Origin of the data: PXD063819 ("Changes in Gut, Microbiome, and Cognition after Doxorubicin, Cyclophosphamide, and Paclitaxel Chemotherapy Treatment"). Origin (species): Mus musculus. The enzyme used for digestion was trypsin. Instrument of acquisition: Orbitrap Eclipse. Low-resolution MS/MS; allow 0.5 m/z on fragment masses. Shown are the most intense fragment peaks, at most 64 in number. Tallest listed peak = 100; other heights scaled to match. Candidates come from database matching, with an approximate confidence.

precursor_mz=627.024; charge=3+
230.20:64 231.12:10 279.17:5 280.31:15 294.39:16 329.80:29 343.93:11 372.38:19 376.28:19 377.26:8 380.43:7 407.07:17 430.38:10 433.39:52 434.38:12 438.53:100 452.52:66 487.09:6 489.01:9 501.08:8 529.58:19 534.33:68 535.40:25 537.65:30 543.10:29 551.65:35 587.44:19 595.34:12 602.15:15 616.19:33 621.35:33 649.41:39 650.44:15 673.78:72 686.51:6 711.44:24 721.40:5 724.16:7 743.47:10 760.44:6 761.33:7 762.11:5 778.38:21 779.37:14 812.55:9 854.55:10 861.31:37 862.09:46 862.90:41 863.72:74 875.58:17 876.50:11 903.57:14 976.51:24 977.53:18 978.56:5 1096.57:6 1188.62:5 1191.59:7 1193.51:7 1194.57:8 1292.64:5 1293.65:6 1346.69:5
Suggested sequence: (tmt)-K(tmt)VGC(cam)PTEDTGK(tmt)
Match probability: 0.99
PTMs: a TMT 6/10/11-plex tag on the N-terminus, a TMT 6/10/11-plex tag on K1, carbamidomethylation on C4 and a TMT 6/10/11-plex tag on K11 | Formula: C72[13C]12H142N17[15N]3O25S | Monoisotopic mass: 1878.0489 Da | Matched intensity: 50% | Protein's organism: Mus musculus
Annotation:
y1: 376.28
y2: 433.39
y3: 534.33
y4: 649.41
y5: 778.38
y7: 976.51
y7^2+: 489.01
y9: 1193.51
y10: 1292.64
b1: 587.44
b1^2+: 294.39
b2: 686.51
b2^2+: 343.93
b3^2+: 372.38
b4: 903.57
b4^2+: 452.52
b5^2+: 501.08
b6^2+: 551.65
b7^2+: 616.19
b8^2+: 673.78
b9^2+: 724.16
y5-H2O: 760.44
y5-NH3: 761.33
a4: 875.58
b3 or b10-H2O^2+: 743.47
precursor-H2O^3+: 621.35
y2 M+1: 434.38
y3 M+1: 535.40
y4 M+1: 650.44
y7 M+1: 977.53